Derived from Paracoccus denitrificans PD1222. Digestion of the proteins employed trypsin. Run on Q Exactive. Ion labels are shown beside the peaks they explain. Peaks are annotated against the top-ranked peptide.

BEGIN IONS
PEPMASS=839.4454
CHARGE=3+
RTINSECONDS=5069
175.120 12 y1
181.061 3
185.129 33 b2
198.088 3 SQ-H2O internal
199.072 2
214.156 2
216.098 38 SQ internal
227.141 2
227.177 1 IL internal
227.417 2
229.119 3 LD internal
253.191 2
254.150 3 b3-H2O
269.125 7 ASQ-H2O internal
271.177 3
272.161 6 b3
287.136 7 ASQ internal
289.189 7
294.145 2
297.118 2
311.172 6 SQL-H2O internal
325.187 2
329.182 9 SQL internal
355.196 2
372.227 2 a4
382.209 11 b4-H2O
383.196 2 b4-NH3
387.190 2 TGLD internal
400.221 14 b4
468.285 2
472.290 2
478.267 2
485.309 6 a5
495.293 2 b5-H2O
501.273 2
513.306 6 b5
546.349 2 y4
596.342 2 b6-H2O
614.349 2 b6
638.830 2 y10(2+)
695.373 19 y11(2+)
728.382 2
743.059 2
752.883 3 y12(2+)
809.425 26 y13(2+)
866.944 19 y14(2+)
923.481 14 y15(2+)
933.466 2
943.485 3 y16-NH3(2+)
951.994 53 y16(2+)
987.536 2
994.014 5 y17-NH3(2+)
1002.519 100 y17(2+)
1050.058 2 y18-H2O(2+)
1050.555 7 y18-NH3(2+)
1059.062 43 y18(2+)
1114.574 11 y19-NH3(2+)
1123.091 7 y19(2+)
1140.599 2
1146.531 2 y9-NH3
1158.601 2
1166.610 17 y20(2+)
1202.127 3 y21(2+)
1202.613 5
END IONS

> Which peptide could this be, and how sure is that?
LASQLTGLDIDILTEEEESKRR - 99%